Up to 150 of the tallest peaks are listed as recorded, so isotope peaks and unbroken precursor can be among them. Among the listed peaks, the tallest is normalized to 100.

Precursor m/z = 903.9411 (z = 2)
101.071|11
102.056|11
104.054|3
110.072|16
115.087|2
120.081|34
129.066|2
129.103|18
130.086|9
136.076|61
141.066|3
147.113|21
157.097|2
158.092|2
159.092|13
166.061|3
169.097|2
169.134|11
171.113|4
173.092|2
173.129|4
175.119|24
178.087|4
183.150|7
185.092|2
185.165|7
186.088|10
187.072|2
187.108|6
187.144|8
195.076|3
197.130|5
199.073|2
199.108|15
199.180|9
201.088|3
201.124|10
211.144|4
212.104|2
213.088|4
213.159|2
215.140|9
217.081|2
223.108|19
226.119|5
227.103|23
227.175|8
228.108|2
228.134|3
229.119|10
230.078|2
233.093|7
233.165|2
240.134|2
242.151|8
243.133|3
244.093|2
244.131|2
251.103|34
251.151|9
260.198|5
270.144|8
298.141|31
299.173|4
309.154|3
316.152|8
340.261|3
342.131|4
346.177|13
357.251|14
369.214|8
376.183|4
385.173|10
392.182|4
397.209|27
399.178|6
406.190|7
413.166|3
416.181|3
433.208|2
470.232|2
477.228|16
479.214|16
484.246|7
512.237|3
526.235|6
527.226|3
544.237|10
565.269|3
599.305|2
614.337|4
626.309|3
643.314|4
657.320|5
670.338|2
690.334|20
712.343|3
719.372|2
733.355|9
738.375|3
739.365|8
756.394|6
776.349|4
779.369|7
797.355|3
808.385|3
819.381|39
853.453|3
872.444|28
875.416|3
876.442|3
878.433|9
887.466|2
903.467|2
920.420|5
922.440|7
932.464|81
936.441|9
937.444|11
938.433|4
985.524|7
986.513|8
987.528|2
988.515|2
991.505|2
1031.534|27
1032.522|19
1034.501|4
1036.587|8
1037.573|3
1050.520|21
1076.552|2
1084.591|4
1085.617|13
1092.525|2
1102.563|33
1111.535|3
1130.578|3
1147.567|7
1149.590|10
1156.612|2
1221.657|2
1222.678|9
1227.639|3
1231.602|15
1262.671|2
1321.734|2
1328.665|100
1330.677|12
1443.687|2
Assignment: YSLDPEAVLENVAC(+57.02)AR
Confidence: confident
Other contenders: none in contention
Calculated mass: 1805.8618 Da | Precursor error: +3.2 ppm | Explained intensity: 51% | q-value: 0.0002 | From protein: DNA repair protein RAD51 homolog (Tb11.01.0360, Q384K0) | Residues: 211-226 | Protein's organism: Trypanosoma brucei | Residues whose order the peaks leave open: Y1-S2, P5-E6, N11-V12, C14-A15
Labelled peaks:
1328.665 y12
932.464 y8
136.076 immonium Y
819.381 y7
251.103 b2
1102.563 y10
298.141 int PEA
1031.534 y9
397.209 int PEAV
175.119 y1
227.103 int PE
690.334 y6
223.108 a2
477.228 y4
479.214 b4
199.108 int PE-CO
346.177 b3-H2O
102.056 immonium E
201.124 int SL
229.119 int LD
215.140 int LE-CO
316.152 int SLD
406.190 y3
185.165 int VL-CO
233.093 b2-H2O
776.349 b7
213.088 int DP
171.113 int AV
173.129 int SL-CO
342.131 int DPE
201.088 int EA
243.133 int LE
875.416 b8
413.166 int DPEA
213.159 int VL
228.108 int PE 13C
173.092 int EA-CO
1443.687 y13
185.092 int DP-CO
158.092 y1-NH3
244.093 int EN

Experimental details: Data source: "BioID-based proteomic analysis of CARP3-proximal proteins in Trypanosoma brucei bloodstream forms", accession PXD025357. Sample organism: Trypanosoma brucei. Experimental condition: material: cells; time: bloodstream form. The digest was prepared with trypsin. Tandem mass spectra were obtained on Q Exactive. Fragment m/z values are singly charged equivalents where a charge could be assigned, and as recorded otherwise.